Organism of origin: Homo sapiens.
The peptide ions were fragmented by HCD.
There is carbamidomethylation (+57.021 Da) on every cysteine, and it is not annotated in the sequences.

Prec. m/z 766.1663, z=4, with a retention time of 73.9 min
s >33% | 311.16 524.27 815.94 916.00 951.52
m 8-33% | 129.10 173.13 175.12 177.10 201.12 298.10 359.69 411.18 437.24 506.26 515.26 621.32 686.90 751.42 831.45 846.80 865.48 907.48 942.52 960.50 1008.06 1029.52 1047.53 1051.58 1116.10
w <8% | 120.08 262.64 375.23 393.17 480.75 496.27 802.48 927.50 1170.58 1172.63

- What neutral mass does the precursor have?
  Mass (neutral) 3060.636 Da, computed as (m/z − 1.00728) × 4.

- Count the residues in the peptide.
  27 residues long.

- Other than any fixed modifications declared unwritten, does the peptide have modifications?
  No, none to report.

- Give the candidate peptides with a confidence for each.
  1. HCLLPPLESLATVEETVVRDKAVESLR | high, 99%

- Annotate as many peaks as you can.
  int. SL-CO 173.13, y1 175.12, int. SL 201.12, b4 2+ 262.64, b2 298.10, b5 2+ 311.16, b6 2+ 359.69, y3 375.23, b3-H2O 393.17, b3 411.18, int. PPLE 437.24, b8 2+ 480.75, a4 496.27, b9-H2O 2+ 515.26, b4 524.27, b5 621.32, y12 2+ 686.90, y13 2+ 751.42, y7 802.48, y14 2+ 815.94, b7 831.45, y23 3+ 846.80, y15 2+ 865.48, y16-NH3 2+ 907.48, y16 2+ 916.00, y17-H2O 2+ 942.52, y17 2+ 951.52, b8 960.50, y18 2+ 1008.06, b9-H2O 1029.52, b9 1047.53, y19 2+ 1051.58, y20 2+ 1116.10, y21 2+ 1172.63

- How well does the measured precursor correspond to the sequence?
  Compared with the calculated m/z (766.1642), the error amounts to +2.7 ppm.

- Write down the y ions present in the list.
  y1, y3, y7, y12, y13, y14, y15, y16, y17, y18, y19, y20, y21 and y23.